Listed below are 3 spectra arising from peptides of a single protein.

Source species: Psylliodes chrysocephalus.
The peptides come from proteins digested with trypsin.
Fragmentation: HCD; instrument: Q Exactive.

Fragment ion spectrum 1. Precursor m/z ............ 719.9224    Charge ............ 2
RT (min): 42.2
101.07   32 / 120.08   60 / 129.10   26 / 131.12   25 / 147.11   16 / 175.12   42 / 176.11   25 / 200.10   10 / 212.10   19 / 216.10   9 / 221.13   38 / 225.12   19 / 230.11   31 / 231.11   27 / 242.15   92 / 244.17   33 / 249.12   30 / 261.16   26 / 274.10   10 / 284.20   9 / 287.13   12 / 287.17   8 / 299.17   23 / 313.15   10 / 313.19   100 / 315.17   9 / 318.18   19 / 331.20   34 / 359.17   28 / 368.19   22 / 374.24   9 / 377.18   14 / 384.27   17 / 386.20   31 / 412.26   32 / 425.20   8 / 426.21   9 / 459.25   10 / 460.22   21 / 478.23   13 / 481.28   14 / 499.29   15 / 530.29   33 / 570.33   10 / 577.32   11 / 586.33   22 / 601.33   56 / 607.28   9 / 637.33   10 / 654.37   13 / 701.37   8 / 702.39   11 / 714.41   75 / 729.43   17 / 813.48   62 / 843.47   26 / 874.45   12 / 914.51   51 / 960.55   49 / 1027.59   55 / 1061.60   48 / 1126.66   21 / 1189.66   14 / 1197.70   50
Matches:
1. IQAVLANGANLINK (0.99)
Annotation:
101.07   32 imm(Q) / 120.08   60 ? / 129.10   26 y1-H2O / 131.12   25 ? / 147.11   16 y1 / 175.12   42 ? / 176.11   25 ? / 200.10   10 ? / 212.10   19 ? / 216.10   9 ? / 221.13   38 ? / 225.12   19 b2-NH3 / 230.11   31 ? / 231.11   27 ? / 242.15   92 b2 / 244.17   33 ? / 249.12   30 ? / 261.16   26 y2 / 274.10   10 ? / 284.20   9 int. AVL / 287.13   12 ? / 287.17   8 ? / 299.17   23 int. QAV / 313.15   10 ? / 313.19   100 b3 / 315.17   9 ? / 318.18   19 ? / 331.20   34 ? / 359.17   28 ? / 368.19   22 ? / 374.24   9 y3 / 377.18   14 ? / 384.27   17 ? / 386.20   31 ? / 412.26   32 b4 / 425.20   8 ? / 426.21   9 ? / 459.25   10 ? / 460.22   21 ? / 478.23   13 ? / 481.28   14 ? / 499.29   15 ? / 530.29   33 ? / 570.33   10 ? / 577.32   11 ? / 586.33   22 ? / 601.33   56 ? / 607.28   9 ? / 637.33   10 ? / 654.37   13 ? / 701.37   8 ? / 702.39   11 ? / 714.41   75 ? / 729.43   17 y7 / 813.48   62 ? / 843.47   26 y8 / 874.45   12 ? / 914.51   51 y9 / 960.55   49 ? / 1027.59   55 y10 / 1061.60   48 ? / 1126.66   21 y11 / 1189.66   14 ? / 1197.70   50 y12

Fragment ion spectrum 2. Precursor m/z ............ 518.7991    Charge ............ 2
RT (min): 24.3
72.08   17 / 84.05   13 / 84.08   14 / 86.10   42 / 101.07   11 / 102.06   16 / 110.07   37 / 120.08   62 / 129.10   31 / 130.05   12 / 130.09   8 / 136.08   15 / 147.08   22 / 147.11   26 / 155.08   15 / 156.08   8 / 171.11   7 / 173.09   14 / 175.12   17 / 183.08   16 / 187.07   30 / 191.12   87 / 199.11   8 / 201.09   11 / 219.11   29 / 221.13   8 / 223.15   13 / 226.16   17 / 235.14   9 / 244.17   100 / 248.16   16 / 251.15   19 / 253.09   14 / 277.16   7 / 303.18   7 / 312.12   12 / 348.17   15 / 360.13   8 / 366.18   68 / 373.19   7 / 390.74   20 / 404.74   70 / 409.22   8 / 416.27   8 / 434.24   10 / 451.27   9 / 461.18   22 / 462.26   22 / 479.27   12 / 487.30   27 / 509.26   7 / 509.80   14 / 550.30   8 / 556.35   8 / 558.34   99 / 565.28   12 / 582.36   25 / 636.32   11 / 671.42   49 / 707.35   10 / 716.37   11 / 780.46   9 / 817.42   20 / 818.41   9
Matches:
1. LDHLAALAGR (0.99)
Annotation:
72.08   17 ? / 84.05   13 ? / 84.08   14 ? / 86.10   42 imm(L/I) / 101.07   11 ? / 102.06   16 ? / 110.07   37 imm(H) / 120.08   62 ? / 129.10   31 ? / 130.05   12 ? / 130.09   8 ? / 136.08   15 ? / 147.08   22 ? / 147.11   26 ? / 155.08   15 ? / 156.08   8 ? / 171.11   7 ? / 173.09   14 ? / 175.12   17 y1 / 183.08   16 ? / 187.07   30 ? / 191.12   87 ? / 199.11   8 ? / 201.09   11 ? / 219.11   29 ? / 221.13   8 ? / 223.15   13 ? / 226.16   17 ? / 235.14   9 ? / 244.17   100 ? / 248.16   16 ? / 251.15   19 ? / 253.09   14 ? / 277.16   7 ? / 303.18   7 y3 / 312.12   12 ? / 348.17   15 b3-H2O / 360.13   8 ? / 366.18   68 b3 / 373.19   7 ? / 390.74   20 ? / 404.74   70 y8^2 / 409.22   8 ? / 416.27   8 y4 / 434.24   10 ? / 451.27   9 a4 / 461.18   22 ? / 462.26   22 y9^2 / 479.27   12 b4 / 487.30   27 y5 / 509.26   7 ? / 509.80   14 prec-H2O^2 / 550.30   8 b5 / 556.35   8 ? / 558.34   99 y6 / 565.28   12 ? / 582.36   25 ? / 636.32   11 ? / 671.42   49 y7 / 707.35   10 ? / 716.37   11 ? / 780.46   9 ? / 817.42   20 ? / 818.41   9 ?
Another precursor seems to contribute: EAEAAMWTK/2 at m/z 518.74, with y1 147.11, b2 201.09, y2 248.16, y3 434.24, y4 565.28, y5 636.32, y6 707.35

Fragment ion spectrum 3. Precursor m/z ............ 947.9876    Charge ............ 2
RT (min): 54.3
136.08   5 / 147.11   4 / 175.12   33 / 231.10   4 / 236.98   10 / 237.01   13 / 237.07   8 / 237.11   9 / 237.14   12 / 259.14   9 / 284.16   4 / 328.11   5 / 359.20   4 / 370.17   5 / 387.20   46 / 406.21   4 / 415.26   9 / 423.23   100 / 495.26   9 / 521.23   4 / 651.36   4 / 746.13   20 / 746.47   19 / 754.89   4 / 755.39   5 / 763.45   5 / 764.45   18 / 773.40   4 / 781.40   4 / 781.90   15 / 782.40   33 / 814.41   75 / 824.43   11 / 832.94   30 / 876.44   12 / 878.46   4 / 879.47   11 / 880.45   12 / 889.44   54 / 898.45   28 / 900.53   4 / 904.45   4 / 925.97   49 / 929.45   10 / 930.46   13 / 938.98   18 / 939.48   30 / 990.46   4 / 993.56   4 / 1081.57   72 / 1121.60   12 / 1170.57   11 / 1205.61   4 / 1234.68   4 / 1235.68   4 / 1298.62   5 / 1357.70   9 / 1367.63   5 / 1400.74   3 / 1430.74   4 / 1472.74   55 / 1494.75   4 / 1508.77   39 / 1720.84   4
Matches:
1. TERPIQGALDYIDFTR (0.99)
Annotation:
136.08   5 imm(Y) / 147.11   4 ? / 175.12   33 y1 / 231.10   4 b2 / 236.98   10 ? / 237.01   13 ? / 237.07   8 ? / 237.11   9 ? / 237.14   12 ? / 259.14   9 y2-NH3 / 284.16   4 ? / 328.11   5 ? / 359.20   4 a3 / 370.17   5 b3-NH3 / 387.20   46 b3 / 406.21   4 y3-NH3 / 415.26   9 ? / 423.23   100 y3 / 495.26   9 ? / 521.23   4 y4-NH3 / 651.36   4 ? / 746.13   20 ? / 746.47   19 ? / 754.89   4 y13^2 / 755.39   5 y13^2+i / 763.45   5 ? / 764.45   18 ? / 773.40   4 ? / 781.40   4 ? / 781.90   15 ? / 782.40   33 ? / 814.41   75 y6 / 824.43   11 y14-NH3^2 / 832.94   30 y14^2 / 876.44   12 ? / 878.46   4 ? / 879.47   11 ? / 880.45   12 ? / 889.44   54 ? / 898.45   28 ? / 900.53   4 ? / 904.45   4 ? / 925.97   49 ? / 929.45   10 y7 / 930.46   13 ? / 938.98   18 prec-H2O^2 / 939.48   30 prec-NH3^2 / 990.46   4 ? / 993.56   4 ? / 1081.57   72 b10 / 1121.60   12 ? / 1170.57   11 y10 / 1205.61   4 ? / 1234.68   4 ? / 1235.68   4 ? / 1298.62   5 y11 / 1357.70   9 b12 / 1367.63   5 ? / 1400.74   3 ? / 1430.74   4 ? / 1472.74   55 b13 / 1494.75   4 ? / 1508.77   39 y13 / 1720.84   4 b15

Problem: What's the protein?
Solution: Spectrin alpha chain (PSYICH_LOCUS6512, A0A9P0G8J2).